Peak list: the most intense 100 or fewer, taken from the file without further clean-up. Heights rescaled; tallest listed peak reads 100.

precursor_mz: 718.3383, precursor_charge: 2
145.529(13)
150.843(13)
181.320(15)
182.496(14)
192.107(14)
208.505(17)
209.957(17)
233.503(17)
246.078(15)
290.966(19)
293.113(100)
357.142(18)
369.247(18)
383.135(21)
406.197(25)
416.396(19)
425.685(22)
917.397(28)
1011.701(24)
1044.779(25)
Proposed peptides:
1. YELISETGGSHDK (90%)
Modified residues: none
Calculated monoisotopic mass: 1434.6627 Da
Precursor error: -0.4 ppm
Matched intensity: 34%
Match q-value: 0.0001
Order taken from the database: Y1-E2, S5-K13
Ion assignments: 293.11 is b2; 406.20 is b3; 917.40 is y9

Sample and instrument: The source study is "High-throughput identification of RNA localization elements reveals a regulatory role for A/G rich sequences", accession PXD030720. Sample: Mus musculus. Recorded for this sample: material: RNA pull-down eluate from differentiated neuronal cell lysate; extract: desthiobiotinylated RNA affinity purification. Enzymatic digestion was performed using trypsin. These spectra were measured on Q Exactive HF. Multiply charged fragments may be listed at their singly charged m/z, since the data were charge-deconvoluted.